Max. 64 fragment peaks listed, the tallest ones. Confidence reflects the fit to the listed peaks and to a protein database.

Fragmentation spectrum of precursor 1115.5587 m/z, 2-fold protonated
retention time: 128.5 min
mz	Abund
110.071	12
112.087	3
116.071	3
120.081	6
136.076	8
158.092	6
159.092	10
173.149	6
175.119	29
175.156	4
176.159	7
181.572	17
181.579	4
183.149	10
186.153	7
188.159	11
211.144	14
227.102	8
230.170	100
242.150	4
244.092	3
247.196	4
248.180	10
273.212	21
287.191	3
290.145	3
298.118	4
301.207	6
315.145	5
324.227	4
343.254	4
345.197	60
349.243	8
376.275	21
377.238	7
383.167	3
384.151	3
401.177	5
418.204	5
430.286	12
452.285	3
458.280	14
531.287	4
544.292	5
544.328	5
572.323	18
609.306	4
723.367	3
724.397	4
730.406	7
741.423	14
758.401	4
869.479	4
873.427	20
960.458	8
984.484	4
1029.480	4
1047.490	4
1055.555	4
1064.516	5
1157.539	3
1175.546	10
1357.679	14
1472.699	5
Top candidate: [+229.1629]-DINWDSSQWQPLIQDR
Confidence: 0.99
Other contenders: n/a
Modifications: a TMT 6/10/11-plex tag on the N-terminus
Formula: C96[13C]4H149N26[15N]O31
Theoretical neutral mass: 2229.1017 Da
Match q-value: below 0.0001
Protein match: Regulator of nonsense transcripts 1 (Upf1, Q9EPU0)
Residues: 216-231
Protein's organism: Mus musculus
Observed mass: 2229.103 Da
Residues whose order the peaks leave open: P11-L12
Ion assignments:
- y1, 175.119
- y2, 290.145
- y3, 418.204
- y4, 531.287
- y6, 741.423
- y7, 869.479
- y8, 1055.555
- y11, 1357.679
- y12, 1472.699
- b1, 345.197
- b2, 458.280
- b3, 572.323
- b4, 758.401
- b5, 873.427
- b6, 960.458
- b7, 1047.490
- b8, 1175.546
- y1-NH3, 158.092
- y3-NH3, 401.177
- y6-NH3, 724.397
- b7-H2O, 1029.480
- b8-H2O, 1157.539
- a2, 430.286
- a3, 544.328
- a4, 730.406
- internal PL-CO, 183.149
- internal PL, 211.144
- internal IQ, 242.150
- internal QD, 244.092
- internal QW, 315.145
- internal PLI, 324.227
- internal QPLI, 452.285
- imm R-NH3, 112.087
- imm W, 159.092
- tag ion, 230.170

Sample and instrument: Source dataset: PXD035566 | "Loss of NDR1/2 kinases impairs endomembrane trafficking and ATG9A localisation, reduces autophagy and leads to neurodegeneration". The sample was taken from Mus musculus. Recorded for this sample: strain: C57BL/6J background; material: hippocampus; time: postnatal day 20; extract: total proteome (phospho-enrichment flow-through), high-pH reversed-phase fraction; tmt mix: 5 control and 5 Ndr1/2 double knockout hippocampi; fraction: high-pH fraction 4. Enzyme used for proteolysis: trypsin. Mass spectrometer: Orbitrap Eclipse. Fragmentation method: HCD.